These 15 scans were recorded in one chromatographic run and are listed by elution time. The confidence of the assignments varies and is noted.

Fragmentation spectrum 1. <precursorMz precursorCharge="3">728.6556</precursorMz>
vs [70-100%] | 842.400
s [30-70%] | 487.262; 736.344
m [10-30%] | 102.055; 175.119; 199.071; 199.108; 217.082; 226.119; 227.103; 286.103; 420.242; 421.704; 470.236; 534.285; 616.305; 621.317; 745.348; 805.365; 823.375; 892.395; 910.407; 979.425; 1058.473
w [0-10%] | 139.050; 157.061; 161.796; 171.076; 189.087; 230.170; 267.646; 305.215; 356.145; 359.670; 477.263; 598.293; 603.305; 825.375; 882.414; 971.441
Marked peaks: {"842.400": "y7", "487.262": "y4", "736.344": "b5", "616.305": "y5", "823.375": "b6", "534.285": "b3", "420.242": "b1", "102.055": "immonium E", "1058.473": "y9", "199.071": "int SE-H2O", "227.103": "int EP", "621.317": "b4", "892.395": "b7-H2O", "745.348": "y6", "805.365": "b6-H2O", "470.236": "y4-NH3", "217.082": "int SE", "910.407": "b7", "421.704": "y7²⁺", "226.119": "int PQ", "199.108": "int EP-CO", "175.119": "y1", "979.425": "b8-H2O", "189.087": "int SE-CO", "477.263": "b2", "356.145": "int EPE", "603.305": "b4-H2O", "598.293": "y5-H2O", "882.414": "a7", "971.441": "y8", "305.215": "tag ion", "825.375": "y7-NH3"}
Best hit: (tmtpro)-DGGSDSSSESEPEEPQSR
Estimated confidence: 99%
Mass error: +1.2 ppm
Cleavages seen: 14 of 17
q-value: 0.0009
Taxon: Homo sapiens
Observed mass: 2182.945 Da

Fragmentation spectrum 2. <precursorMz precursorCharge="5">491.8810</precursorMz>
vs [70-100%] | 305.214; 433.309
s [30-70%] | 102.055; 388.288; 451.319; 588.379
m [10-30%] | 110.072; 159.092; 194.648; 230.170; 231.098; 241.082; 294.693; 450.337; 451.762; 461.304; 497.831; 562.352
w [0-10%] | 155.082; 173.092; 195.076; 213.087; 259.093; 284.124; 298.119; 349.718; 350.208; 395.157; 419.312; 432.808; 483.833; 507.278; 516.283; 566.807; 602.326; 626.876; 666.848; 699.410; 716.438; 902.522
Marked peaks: {"305.214": "tag ion", "433.309": "b1", "451.319": "y1", "102.055": "immonium E", "588.379": "y2", "497.831": "b3²⁺", "110.072": "immonium H", "159.092": "immonium W", "241.082": "int EE-H2O", "294.693": "y2²⁺", "562.352": "b4²⁺", "231.098": "int TE", "451.762": "y4²⁺", "259.093": "int EE", "699.410": "y3-NH3", "566.807": "y6²⁺", "213.087": "int TE-H2O", "350.208": "y3-NH3²⁺", "602.326": "y7²⁺", "155.082": "int AT-H2O", "507.278": "y5-H2O²⁺", "902.522": "y4", "626.876": "b5²⁺", "516.283": "y5²⁺", "173.092": "int AT", "716.438": "y3", "666.848": "y8²⁺"}
Best hit: (tmtpro)-KK(tmtpro)EEEATEWQHK(tmtpro)
Estimated confidence: 75%
Also possible: K(tmtpro)K(tmtpro)EEEATEWQHK(tmtpro), probability 25%
Positional isomers that this scan does not fully resolve.
Taxon: Homo sapiens
Observed mass: 2454.369 Da

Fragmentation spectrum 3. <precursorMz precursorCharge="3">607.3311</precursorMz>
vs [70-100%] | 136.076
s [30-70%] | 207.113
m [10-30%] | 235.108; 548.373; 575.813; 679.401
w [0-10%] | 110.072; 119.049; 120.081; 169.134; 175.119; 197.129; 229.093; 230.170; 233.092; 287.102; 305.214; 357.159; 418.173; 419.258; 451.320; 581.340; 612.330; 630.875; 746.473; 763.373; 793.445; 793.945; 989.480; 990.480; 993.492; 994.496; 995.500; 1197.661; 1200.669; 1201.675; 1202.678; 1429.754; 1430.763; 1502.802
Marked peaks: {"136.076": "immonium Y", "207.113": "a2", "679.401": "y9²⁺", "235.108": "b2", "548.373": "y2", "581.340": "y7²⁺", "169.134": "int PV-CO", "451.320": "y1", "793.945": "y12²⁺ M+1", "229.093": "int GGN", "630.875": "y8²⁺", "793.445": "y12²⁺", "746.473": "y4", "305.214": "tag ion", "357.159": "int PVC(cam)", "612.330": "int PVC(cam)VR", "197.129": "int PV"}
Best hit: YAGGNPVC(cam)VRPTPK(tmtpro)
Estimated confidence: 99%
Mass error: -1.1 ppm
Cleavages seen: 7 of 13
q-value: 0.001
Taxon: Homo sapiens
Observed mass: 1818.971 Da

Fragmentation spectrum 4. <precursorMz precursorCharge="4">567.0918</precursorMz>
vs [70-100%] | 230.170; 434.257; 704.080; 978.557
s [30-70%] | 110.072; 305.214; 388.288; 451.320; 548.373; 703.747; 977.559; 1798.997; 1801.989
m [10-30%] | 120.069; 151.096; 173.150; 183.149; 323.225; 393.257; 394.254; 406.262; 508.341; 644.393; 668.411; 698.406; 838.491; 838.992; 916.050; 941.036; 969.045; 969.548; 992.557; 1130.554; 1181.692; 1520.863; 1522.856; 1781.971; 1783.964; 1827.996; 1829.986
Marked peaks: {"434.257": "b1", "305.214": "tag ion", "548.373": "y2", "451.320": "y1", "406.262": "a1", "668.411": "y6²⁺", "644.393": "b3", "916.050": "y10²⁺"}
Best hit: (tmtpro)-EPIERPEEK(tmtpro)PK(tmtpro) selected as M+1
Estimated confidence: 99%
Cleavages seen: 5 of 10
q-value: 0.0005
Taxon: Homo sapiens
Observed mass: 2264.338 Da (M+1 peak)

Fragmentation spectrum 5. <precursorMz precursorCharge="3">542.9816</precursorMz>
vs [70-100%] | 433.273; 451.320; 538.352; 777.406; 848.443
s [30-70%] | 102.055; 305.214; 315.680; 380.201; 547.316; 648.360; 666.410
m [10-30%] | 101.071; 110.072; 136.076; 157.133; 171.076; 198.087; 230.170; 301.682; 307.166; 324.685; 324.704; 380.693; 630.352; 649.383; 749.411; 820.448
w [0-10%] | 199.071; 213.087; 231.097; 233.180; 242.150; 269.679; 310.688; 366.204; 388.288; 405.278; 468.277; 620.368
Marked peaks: {"538.352": "y2", "777.406": "b4", "451.320": "y1", "433.273": "b1", "848.443": "b5", "547.316": "b2", "648.360": "b3", "102.055": "immonium E", "305.214": "tag ion", "666.410": "y3", "649.383": "y3-NH3", "630.352": "b3-H2O", "101.071": "immonium Q", "324.704": "y3-H2O²⁺", "749.411": "a4", "820.448": "a5", "620.368": "a3", "242.150": "int LQ", "405.278": "a1", "231.097": "int TE", "269.679": "y2²⁺", "213.087": "int TE-H2O"}
Best hit: (tmtpro)-QNTEALQSK(tmtpro)
Estimated confidence: 99%
Mass error: -0.3 ppm
Cleavages seen: 8 of 8
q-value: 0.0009
Taxon: Homo sapiens
Observed mass: 1625.923 Da

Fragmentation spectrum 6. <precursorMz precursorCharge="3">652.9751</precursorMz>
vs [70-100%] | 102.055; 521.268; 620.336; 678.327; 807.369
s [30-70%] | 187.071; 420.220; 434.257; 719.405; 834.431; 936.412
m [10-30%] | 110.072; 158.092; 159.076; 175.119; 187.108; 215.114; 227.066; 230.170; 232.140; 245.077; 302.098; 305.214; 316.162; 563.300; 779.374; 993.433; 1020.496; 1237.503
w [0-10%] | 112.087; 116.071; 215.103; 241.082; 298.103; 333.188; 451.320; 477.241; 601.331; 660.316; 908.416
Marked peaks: {"620.336": "y6", "521.268": "y5", "678.327": "b3", "807.369": "b4", "102.055": "immonium E", "187.071": "int EG", "936.412": "b5", "834.431": "y8", "434.257": "b1", "719.405": "y7", "420.220": "y4", "175.119": "y1", "563.300": "b2", "1237.503": "b8", "245.077": "int ED", "302.098": "int GED", "993.433": "b6", "779.374": "a4", "158.092": "y1-NH3", "187.108": "int DV-CO", "159.076": "int TG", "305.214": "tag ion", "1020.496": "y10", "215.114": "y2-NH3", "316.162": "y3-NH3", "227.066": "int ED-H2O", "232.140": "y2", "333.188": "y3", "908.416": "a5", "215.103": "int DV", "112.087": "immonium R-NH3", "660.316": "b3-H2O"}
Best hit: (tmtpro)-EEDEEGEDVVTSTGR selected as M+1
Estimated confidence: 99%
Cleavages seen: 14 of 14
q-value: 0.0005
Taxon: Homo sapiens
Observed mass: 1955.903 Da (M+1 peak)

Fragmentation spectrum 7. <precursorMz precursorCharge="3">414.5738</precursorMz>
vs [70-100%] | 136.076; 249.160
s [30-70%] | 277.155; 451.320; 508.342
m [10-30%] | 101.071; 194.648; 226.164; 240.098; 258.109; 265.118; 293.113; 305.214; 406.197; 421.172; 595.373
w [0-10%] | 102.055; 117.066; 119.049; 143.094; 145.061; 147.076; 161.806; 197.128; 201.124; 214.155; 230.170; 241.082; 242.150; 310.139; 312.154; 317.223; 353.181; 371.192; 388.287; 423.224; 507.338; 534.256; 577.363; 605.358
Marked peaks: {"136.076": "immonium Y", "249.160": "a2", "508.342": "y2", "277.155": "b2", "451.320": "y1", "595.373": "y3", "305.214": "tag ion", "240.098": "int EQ-H2O", "293.113": "int YE", "258.109": "int EQ", "265.118": "int YE-CO", "406.197": "b3", "421.172": "int YEQ", "101.071": "immonium Q", "226.164": "y1²⁺", "117.066": "int SG-CO", "145.061": "int SG", "534.256": "b4", "102.055": "immonium E", "242.150": "int QL", "214.155": "int QL-CO", "201.124": "int LS", "577.363": "y3-H2O", "353.181": "int EQL-H2O", "371.192": "int EQL"}
Best hit: LYEQLSGK(tmtpro)
Estimated confidence: 99%
Mass error: +0.6 ppm
Cleavages seen: 6 of 7
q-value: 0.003
Taxon: Homo sapiens
Observed mass: 1240.700 Da

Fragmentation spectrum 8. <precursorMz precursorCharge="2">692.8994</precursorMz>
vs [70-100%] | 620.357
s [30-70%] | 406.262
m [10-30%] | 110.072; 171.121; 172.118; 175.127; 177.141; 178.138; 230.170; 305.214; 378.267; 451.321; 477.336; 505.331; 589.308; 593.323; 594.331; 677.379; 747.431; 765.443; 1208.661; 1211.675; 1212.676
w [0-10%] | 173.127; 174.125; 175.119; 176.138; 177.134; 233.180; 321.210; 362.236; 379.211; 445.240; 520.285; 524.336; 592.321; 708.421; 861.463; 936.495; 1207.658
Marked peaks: nothing assigned
Best hit: no confident match
Observed mass: 1383.784 Da

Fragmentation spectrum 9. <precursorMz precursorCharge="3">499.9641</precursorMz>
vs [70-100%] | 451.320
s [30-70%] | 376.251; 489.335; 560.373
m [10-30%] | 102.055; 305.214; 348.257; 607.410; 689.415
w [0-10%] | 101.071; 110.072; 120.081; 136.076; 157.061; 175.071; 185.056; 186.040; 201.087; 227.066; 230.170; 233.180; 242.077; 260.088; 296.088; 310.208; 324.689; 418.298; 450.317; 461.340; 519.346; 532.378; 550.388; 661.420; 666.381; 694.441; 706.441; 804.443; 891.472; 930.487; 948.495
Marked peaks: {"451.320": "y1", "489.335": "b2", "376.251": "b1", "560.373": "b3", "689.415": "b4", "607.410": "y3", "102.055": "immonium E", "305.214": "tag ion", "348.257": "a1", "550.388": "y2", "461.340": "a2", "242.077": "int N(deam)SG-H2O", "201.087": "int AE", "532.378": "a3", "694.441": "y4", "804.443": "b5", "948.495": "b7", "661.420": "a4", "930.487": "b7-H2O", "260.088": "int N(deam)SG", "891.472": "b6"}
Best hit: (tmtpro)-ALAEN(deam)SGVK(tmtpro)
Estimated confidence: 99%
Mass error: +0.6 ppm
Cleavages seen: 8 of 8
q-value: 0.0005
Taxon: Homo sapiens
Observed mass: 1496.870 Da

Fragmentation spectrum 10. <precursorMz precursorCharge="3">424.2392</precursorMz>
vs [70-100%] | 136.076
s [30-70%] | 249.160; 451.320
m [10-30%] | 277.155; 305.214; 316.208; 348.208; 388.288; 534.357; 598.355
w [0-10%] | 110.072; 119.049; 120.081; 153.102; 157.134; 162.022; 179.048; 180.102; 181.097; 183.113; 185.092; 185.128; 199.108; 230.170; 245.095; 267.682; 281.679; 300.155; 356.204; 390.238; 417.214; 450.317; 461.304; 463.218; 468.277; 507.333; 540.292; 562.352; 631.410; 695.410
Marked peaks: {"136.076": "immonium Y", "249.160": "a2", "451.320": "y1", "277.155": "b2", "534.357": "y2-CH4SO", "348.208": "y3²⁺", "316.208": "y3-CH4SO²⁺", "305.214": "tag ion", "598.355": "y2", "631.410": "y3-CH4SO", "300.155": "int LAD", "185.128": "int LA", "157.134": "int LA-CO", "245.095": "int PM(ox)", "390.238": "b3", "695.410": "y3", "463.218": "int YLAD"}
Best hit: LYLADPM(ox)K(tmtpro)
Estimated confidence: 98%
Mass error: -0.5 ppm
Cleavages seen: 5 of 7
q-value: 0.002
Taxon: Homo sapiens
Observed mass: 1269.696 Da

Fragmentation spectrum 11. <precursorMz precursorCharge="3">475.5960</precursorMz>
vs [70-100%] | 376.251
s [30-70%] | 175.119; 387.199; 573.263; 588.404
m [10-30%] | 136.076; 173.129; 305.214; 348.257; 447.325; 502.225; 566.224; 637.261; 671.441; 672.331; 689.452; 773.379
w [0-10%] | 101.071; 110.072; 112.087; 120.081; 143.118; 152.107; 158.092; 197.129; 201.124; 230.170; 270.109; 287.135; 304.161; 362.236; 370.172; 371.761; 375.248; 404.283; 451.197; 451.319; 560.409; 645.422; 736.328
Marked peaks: {"376.251": "b1", "573.263": "y5-CH4SO", "387.199": "y3-CH4SO", "588.404": "b3", "175.119": "y1", "637.261": "y5", "502.225": "y4-CH4SO", "672.331": "y6-CH4SO", "671.441": "b4-H2O", "173.129": "int TV-CO", "447.325": "a2", "773.379": "y7-CH4SO", "348.257": "a1", "305.214": "tag ion", "689.452": "b4", "566.224": "y4", "451.197": "y3", "158.092": "y1-NH3", "304.161": "y2", "736.328": "y6", "560.409": "a3", "112.087": "immonium R-NH3", "287.135": "y2-NH3", "201.124": "int TV"}
Best hit: (tmtpro)-AVLTVADM(ox)ER
Estimated confidence: 99%
Mass error: -0.3 ppm
Cleavages seen: 8 of 9
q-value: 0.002
Taxon: Homo sapiens
Observed mass: 1423.766 Da

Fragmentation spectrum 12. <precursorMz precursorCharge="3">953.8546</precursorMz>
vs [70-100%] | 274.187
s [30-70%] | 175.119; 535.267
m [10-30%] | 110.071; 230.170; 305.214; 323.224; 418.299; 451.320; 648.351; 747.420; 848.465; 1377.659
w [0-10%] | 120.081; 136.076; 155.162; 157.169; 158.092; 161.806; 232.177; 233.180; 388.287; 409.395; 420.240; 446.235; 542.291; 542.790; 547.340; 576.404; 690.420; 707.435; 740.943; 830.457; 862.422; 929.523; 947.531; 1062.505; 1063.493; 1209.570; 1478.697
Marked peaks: {"274.187": "y2", "175.119": "y1", "535.267": "b2", "1377.659": "y13", "305.214": "tag ion", "648.351": "b3", "747.420": "b4", "848.465": "b5", "446.235": "y4", "830.457": "b5-H2O", "420.240": "b1", "120.081": "immonium F", "947.531": "b6", "740.943": "b8²⁺", "1478.697": "y14", "690.420": "b7²⁺", "862.422": "y8", "1062.505": "y10", "929.523": "b6-H2O", "1209.570": "y11", "158.092": "y1-NH3"}
Best hit: (tmtpro)-DDLVTVK(tmtpro)TPAFAESVTEGDVR selected as M+2
Estimated confidence: 99%
Cleavages seen: 14 of 20
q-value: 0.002
Taxon: Homo sapiens
Observed mass: 2858.542 Da (M+2 peak)

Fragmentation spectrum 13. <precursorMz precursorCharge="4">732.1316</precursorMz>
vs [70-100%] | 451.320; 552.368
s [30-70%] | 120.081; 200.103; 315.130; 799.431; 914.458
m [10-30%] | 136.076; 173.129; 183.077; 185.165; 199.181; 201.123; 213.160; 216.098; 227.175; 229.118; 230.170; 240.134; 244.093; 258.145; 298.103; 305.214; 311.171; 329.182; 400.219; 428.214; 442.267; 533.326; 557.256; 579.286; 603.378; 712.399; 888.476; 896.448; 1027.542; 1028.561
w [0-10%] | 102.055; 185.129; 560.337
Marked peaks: {"451.320": "y1", "552.368": "y2", "315.130": "b3", "200.103": "b2", "914.458": "y5", "799.431": "y4", "712.399": "y3", "240.134": "int GSL-H2O", "201.123": "int SL", "199.181": "int II-CO", "229.118": "int DI", "305.214": "tag ion", "329.182": "int IAGS", "183.077": "b2-NH3", "213.160": "int VI", "227.175": "int II", "1027.542": "y6", "258.145": "int GSL", "185.165": "int VI-CO", "244.093": "int QD", "400.219": "y4²⁺", "428.214": "b4", "557.256": "b5", "173.129": "int SL-CO", "216.098": "int AGS", "896.448": "y5-H2O", "298.103": "b3-NH3", "185.129": "int IA", "102.055": "immonium E"}
Best hit: AQDIEAGDGTTSVVIIAGSLLDSC(cam)TK(tmtpro)
Estimated confidence: 90%
Mass error: -0.0 ppm
Cleavages seen: 10 of 25
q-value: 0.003
Taxon: Homo sapiens
Observed mass: 2924.497 Da

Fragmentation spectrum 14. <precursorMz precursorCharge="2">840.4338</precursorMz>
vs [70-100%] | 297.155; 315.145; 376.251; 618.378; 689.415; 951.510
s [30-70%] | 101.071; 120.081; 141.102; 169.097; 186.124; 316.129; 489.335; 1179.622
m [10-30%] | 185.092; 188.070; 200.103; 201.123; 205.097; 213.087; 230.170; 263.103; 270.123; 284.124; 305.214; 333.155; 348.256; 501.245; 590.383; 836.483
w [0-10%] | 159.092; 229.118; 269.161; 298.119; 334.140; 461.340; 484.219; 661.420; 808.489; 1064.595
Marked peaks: {"618.378": "b3", "689.415": "b4", "315.145": "y2-H2O", "951.510": "b6", "297.155": "int PAQ", "376.251": "b1", "169.097": "int PA", "316.129": "y2-NH3", "141.102": "int PA-CO", "1179.622": "b8", "489.335": "b2", "120.081": "immonium F", "101.071": "immonium Q", "836.483": "b5", "200.103": "int AQ", "205.097": "y1", "348.256": "a1", "333.155": "y2", "501.245": "y4", "263.103": "int FD", "284.124": "int DPA", "213.087": "int DP", "590.383": "a3", "305.214": "tag ion", "185.092": "int DP-CO", "201.123": "int DL-CO", "808.489": "a5", "1064.595": "b7", "229.118": "int DL", "159.092": "immonium W", "334.140": "int AFD", "484.219": "y4-NH3", "661.420": "a4", "461.340": "a2"}
Best hit: (tmtpro)-ALEAFDLDPAQW
Estimated confidence: 99%
Mass error: +0.2 ppm
Cleavages seen: 10 of 11
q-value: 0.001
Taxon: Homo sapiens
Observed mass: 1678.853 Da

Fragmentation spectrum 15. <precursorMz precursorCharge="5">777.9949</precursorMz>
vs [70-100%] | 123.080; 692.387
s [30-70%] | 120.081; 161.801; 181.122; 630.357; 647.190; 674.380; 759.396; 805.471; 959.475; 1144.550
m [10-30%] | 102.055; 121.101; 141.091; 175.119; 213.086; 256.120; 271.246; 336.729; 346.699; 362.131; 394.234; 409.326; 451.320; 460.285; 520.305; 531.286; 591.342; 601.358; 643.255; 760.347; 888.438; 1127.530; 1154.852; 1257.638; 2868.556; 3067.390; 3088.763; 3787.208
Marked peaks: {"692.387": "b5", "805.471": "b6", "630.357": "y5", "1144.550": "y10", "674.380": "b5-H2O", "759.396": "y6", "959.475": "y8", "120.081": "immonium F", "1257.638": "y11", "591.342": "b4", "531.286": "y4", "888.438": "y7", "175.119": "y1", "520.305": "b3", "102.055": "immonium E", "1127.530": "y10-NH3"}
Best hit: (tmtpro)-ASGATILSTLANLEGEETFEAAM(ox)LGQAEEVVQER selected as M+1
Estimated confidence: 90%
Cleavages seen: 12 of 33
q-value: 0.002
Taxon: Homo sapiens
Observed mass: 3884.938 Da (M+1 peak)

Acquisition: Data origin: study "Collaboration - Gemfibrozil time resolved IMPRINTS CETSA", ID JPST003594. The biological material was derived from Homo sapiens. PC3 cells treated with gemfibrozil or DMSO, heat-challenged at several temperatures, soluble proteins digested, TMT16 labelled and pooled per temperature, fractionated offline, analysed on a Q Exactive. The sample: strain: PC3; fraction: 8. The proteins were cleaved with trypsin. Peptides were fragmented with HCD and the spectra were recorded on Q Exactive.